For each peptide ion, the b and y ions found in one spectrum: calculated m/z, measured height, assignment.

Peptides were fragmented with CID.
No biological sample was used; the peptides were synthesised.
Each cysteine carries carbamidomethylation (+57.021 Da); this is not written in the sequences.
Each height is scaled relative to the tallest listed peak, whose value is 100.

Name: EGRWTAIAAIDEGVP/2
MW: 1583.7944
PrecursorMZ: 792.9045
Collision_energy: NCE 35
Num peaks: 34
272.160 1 y3
343.172 1 b3
401.203 5 y4
407.714 1 b7(2+)
443.233 1 b8(2+)
478.751 1 b9(2+)
516.230 1 y5
529.252 1 b4
535.293 1 b10(2+)
592.807 3 b11(2+)
629.314 5 y6
630.299 2 b5
657.328 5 b12(2+)
685.839 36 b13(2+)
699.872 16 y13(2+)
700.351 16 y7
701.337 6 b6
728.383 2 y14(2+)
735.373 100 b14(2+)
771.388 7 y8
814.421 9 b7
884.472 1 y9
885.458 6 b8
955.509 1 y10
956.495 6 b9
1056.557 1 y11
1069.579 12 b10
1184.606 3 b11
1242.636 1 y12
1313.648 1 b12
1370.670 2 b13
1398.738 1 y13
1455.759 1 y14
1469.738 8 b14

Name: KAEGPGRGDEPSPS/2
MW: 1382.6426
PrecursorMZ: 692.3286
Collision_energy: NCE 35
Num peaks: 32
200.139 2 b2
203.103 21 y2
290.135 15 y3
329.182 12 b3
386.203 2 b4
387.187 26 y4
422.693 1 y8(2+)
434.717 6 b9(2+)
451.204 1 y9(2+)
483.256 3 b5
499.239 14 b10(2+)
516.230 21 y5
528.241 4 y11(2+)
540.278 5 b6
547.765 10 b11(2+)
591.281 100 b12(2+)
592.763 9 y12(2+)
628.281 17 y13(2+)
631.257 3 y6
639.807 27 b13(2+)
696.379 1 b7
753.400 1 b8
844.380 5 y8
868.427 98 b9
901.401 2 y9
997.470 87 b10
998.454 50 y10
1055.475 54 y11
1094.522 4 b11
1181.555 26 b12
1184.518 25 y12
1255.555 33 y13

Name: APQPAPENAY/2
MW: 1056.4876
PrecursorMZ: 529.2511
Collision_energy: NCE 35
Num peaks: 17
169.097 1 b2
182.081 41 y1
253.118 5 y2
297.156 7 b3
367.161 3 y3
394.208 1 b4
465.246 98 b5
496.204 2 y4
562.298 1 b6
593.257 100 y5
664.294 1 y6
691.341 6 b7
761.346 18 y7
805.384 11 b8
876.421 72 b9
889.405 1 y8
986.458 1 y9

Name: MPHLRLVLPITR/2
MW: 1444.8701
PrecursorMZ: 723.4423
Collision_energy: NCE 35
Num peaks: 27
229.101 2 b2
276.167 33 y2
366.159 5 b3
389.251 5 y3
406.274 2 y7(2+)
424.252 1 b7(2+)
480.794 5 b8(2+)
484.324 3 y8(2+)
486.303 15 y4
529.321 6 b9(2+)
599.388 13 y5
609.396 39 y10(2+)
635.345 7 b5
636.386 7 b11(2+)
657.922 5 y11(2+)
698.456 14 y6
748.429 6 b6
811.540 20 y7
847.497 9 b7
960.581 39 b8
967.641 5 y8
1057.634 7 b9
1080.725 2 y9
1170.718 100 b10
1217.784 2 y10
1271.766 11 b11
1314.837 1 y11

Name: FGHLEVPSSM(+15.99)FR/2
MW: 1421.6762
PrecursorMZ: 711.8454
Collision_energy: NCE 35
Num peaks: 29
205.097 1 b2
322.187 1 y2
342.156 17 b3
342.179 17 b6(2+)
370.673 1 y6(2+)
420.208 1 y7(2+)
434.222 1 b8(2+)
455.240 15 b4
469.223 2 y3
477.738 1 b9(2+)
541.271 3 y9(2+)
556.255 4 y4
584.283 29 b5
609.800 57 y10(2+)
624.790 2 b11(2+)
638.311 5 y11(2+)
643.287 4 y5
683.351 85 b6
740.340 100 y6
780.404 2 b7
839.408 32 y7
867.436 1 b8
954.468 1 b9
968.451 42 y8
1081.535 19 y9
1101.503 1 b10
1218.594 1 y10
1248.572 1 b11
1275.615 2 y11

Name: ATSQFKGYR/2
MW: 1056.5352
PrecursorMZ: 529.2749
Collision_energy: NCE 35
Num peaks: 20
173.092 6 b2
175.119 6 y1
260.124 4 b3
262.153 2 y4(2+)
332.177 1 b6(2+)
338.182 4 y2
388.183 4 b4
395.204 42 y3
399.716 14 y6(2+)
443.233 100 y7(2+)
493.756 35 y8(2+)
523.299 31 y4
535.251 5 b5
663.346 3 b6
670.367 37 y5
720.367 3 b7
798.426 14 y6
883.431 9 b8
885.458 23 y7
986.505 1 y8

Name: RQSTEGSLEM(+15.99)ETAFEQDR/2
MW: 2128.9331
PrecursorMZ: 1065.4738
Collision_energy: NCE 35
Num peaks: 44
372.199 2 b3
418.204 28 y3
473.247 8 b4
494.738 1 b9(2+)
547.247 6 y4
568.256 2 b10(2+)
602.289 68 b5
636.264 1 y10(2+)
659.311 21 b6
683.301 1 b12(2+)
694.315 16 y5
736.322 2 y12(2+)
746.343 6 b7
764.833 4 y13(2+)
765.353 14 y6
792.354 1 b14(2+)
829.354 5 y14(2+)
856.875 1 b15(2+)
859.427 20 b8
866.400 64 y7
879.878 2 y15(2+)
920.905 2 b16(2+)
923.394 1 y16(2+)
978.418 6 b17(2+)
987.423 5 y17(2+)
988.469 91 b9
995.443 15 y8
1135.505 8 b10
1142.478 33 y9
1264.547 38 b11
1271.521 6 y10
1365.595 8 b12
1384.605 2 y11
1436.632 11 b13
1471.637 3 y12
1528.658 61 y13
1583.701 12 b14
1657.701 2 y14
1712.743 31 b15
1758.749 3 y15
1840.802 5 b16
1845.781 9 y16
1955.829 100 b17
1973.839 12 y17

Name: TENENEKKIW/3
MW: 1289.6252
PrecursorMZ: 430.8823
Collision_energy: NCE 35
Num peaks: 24
205.097 2 y1
231.098 10 b2
287.689 1 y4(2+)
318.181 3 y2
345.140 1 b3
352.211 1 y5(2+)
409.232 3 y6(2+)
423.185 1 b7(2+)
446.276 1 y3
473.753 3 y7(2+)
474.183 3 b4
487.233 2 b8(2+)
530.775 100 y8(2+)
543.775 1 b9(2+)
574.371 1 y4
588.226 1 b5
595.296 14 y9(2+)
703.414 1 y5
717.269 1 b6
817.457 1 y6
845.364 1 b7
946.499 1 y7
973.458 1 b8
1060.542 1 y8